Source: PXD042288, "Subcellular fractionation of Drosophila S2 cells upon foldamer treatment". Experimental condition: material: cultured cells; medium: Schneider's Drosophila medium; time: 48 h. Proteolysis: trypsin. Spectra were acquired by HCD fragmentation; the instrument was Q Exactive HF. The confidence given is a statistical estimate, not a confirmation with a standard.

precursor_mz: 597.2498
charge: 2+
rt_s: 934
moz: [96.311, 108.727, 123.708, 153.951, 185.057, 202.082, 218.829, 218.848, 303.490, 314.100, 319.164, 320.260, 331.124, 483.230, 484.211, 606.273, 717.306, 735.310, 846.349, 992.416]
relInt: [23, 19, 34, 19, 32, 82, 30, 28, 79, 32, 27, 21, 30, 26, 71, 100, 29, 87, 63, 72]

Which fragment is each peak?
185.057 is b2-NH3; 202.082 is b2; 314.100 is b3-NH3; 319.164 is y3; 331.124 is b3; 606.273 is y6; 717.306 is y7-H2O; 735.310 is y7; 846.349 is y8-NH3; 992.416 is y9

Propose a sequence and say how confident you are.
SNEQEGTEGDK
Conf.: 99%
Alternatives: none in contention

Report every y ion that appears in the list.
y3, y6, y7 and y9.